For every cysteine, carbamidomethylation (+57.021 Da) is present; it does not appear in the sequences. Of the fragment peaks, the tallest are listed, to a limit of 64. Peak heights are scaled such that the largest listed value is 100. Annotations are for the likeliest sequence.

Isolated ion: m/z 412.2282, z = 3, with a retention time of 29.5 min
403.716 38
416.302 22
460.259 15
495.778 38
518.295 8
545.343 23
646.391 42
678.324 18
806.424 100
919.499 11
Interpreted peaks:
mz,ion
416.302,y(3) +LRK
545.343,y(4) +E
646.391,y(5) +T
806.424,y(6) +C
403.716,y(6)^2+
919.499,y(7) +I
460.259,y(7)^2+
495.778,y(8)^2+ +A
Likeliest peptide: MIAICTELRK - 0.99
Modifications: only the fixed ones
Elemental formula: C52H95N15O15S2
Precursor mass error: +4.4 ppm
Share of listed intensity explained: 92%
Cleavages seen: 6 of 9
Measured neutral mass: 1233.663 Da
Residues the ladder does not order: M1-I2, L8-K10

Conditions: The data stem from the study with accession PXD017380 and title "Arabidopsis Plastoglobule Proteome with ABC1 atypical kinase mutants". The sample was prepared from Arabidopsis thaliana. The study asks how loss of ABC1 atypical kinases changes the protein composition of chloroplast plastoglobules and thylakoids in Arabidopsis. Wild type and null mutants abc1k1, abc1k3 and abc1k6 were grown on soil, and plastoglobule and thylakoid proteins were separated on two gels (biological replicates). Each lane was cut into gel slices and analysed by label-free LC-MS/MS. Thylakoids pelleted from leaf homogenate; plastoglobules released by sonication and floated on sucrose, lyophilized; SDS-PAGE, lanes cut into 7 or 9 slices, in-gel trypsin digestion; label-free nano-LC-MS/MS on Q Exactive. Experimental condition: strain: Col-0; time: 2.5 weeks growth; medium: soil, 16 hour photoperiod. Cleavage enzyme: trypsin. Instrument of acquisition: Q Exactive.